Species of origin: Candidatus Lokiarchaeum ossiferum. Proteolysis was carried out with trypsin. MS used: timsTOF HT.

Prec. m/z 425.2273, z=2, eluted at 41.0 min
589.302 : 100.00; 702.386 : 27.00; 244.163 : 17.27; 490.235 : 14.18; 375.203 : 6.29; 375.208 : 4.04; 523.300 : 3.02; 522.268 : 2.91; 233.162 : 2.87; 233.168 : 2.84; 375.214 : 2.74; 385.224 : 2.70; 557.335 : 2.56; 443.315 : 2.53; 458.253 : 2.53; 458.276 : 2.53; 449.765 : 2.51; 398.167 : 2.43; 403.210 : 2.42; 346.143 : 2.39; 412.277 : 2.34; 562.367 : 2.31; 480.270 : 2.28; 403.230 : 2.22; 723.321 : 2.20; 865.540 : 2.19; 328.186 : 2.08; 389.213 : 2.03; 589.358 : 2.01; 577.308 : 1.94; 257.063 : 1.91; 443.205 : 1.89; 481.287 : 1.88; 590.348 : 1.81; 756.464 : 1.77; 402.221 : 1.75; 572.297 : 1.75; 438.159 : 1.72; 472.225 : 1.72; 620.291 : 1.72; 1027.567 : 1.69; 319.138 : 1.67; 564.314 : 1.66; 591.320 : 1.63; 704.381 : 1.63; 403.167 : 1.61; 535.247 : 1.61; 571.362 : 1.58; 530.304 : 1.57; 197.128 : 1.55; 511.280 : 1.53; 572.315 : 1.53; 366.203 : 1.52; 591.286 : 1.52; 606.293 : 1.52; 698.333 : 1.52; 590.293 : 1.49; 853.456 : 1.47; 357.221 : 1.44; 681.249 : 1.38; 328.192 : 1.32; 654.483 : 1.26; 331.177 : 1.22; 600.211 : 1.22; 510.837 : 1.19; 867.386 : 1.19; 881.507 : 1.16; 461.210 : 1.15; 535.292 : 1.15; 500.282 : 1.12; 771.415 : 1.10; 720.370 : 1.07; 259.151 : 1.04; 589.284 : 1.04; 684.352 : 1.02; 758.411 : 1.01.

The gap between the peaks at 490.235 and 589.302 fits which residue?
A gap of 99.067 fits valine (V), residue mass 99.068.

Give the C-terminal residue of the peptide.
That is lysine (K).

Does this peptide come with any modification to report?
Modifications to report: none.

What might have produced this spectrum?
1) FIVDMPK [98%]

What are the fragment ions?
589.302  y5
702.386  y6
244.163  y2
490.235  y4
375.208  y3
233.162  a2
346.143  int. VDM
328.186  int. IVD
472.225  y4-H2O
606.293  b5

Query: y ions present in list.
y2, y3, y4, y5 and y6.

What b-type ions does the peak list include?
b5.

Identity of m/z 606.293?
m/z 606.293 = b5; the first 5 residues (FIVDM), charge 1+.

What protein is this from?
Aromatic-amino-acid aminotransferase 2 (NEF87_002444, A0ABY6HUD6), residues 309 to 315.